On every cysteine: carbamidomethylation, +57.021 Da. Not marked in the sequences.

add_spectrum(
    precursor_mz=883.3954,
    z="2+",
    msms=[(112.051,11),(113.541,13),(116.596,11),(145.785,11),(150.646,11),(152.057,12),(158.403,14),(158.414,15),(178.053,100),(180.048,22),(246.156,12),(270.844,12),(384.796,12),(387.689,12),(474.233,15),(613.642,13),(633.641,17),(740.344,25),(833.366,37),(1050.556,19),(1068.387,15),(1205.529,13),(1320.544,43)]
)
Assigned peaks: 246.156 y2 +AR | 474.233 y5 +GNG | 833.366 y8 +AQC | 1205.529 y12 | 1320.544 y13 +D
Possible identities: {"IFNADGSEVAQCGNGAR": "90%"}
PTMs: only the fixed ones
Molecular formula: C71H112N24O27S
Calculated mass: 1764.7849 Da
Mass error: -4.9 ppm
Share of listed intensity explained: 26%
Backbone bonds with an ion: 5 of 16
Protein's organism: Escherichia coli
Measured neutral mass: 1764.776 Da

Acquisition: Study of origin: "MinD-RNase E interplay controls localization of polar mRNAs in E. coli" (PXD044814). Organism: Escherichia coli. Experimental condition: strain: chi1488 (minicell-producing); material: minicells (cell poles); extract: anti-GFP pull-down of MS2-GFP-bound RNA, on-bead tryptic digest. Protein cleavage by trypsin. Analysis was carried out on Q Exactive Plus. Processing: isotope clusters collapsed and converted to charge 1; other peaks left as measured.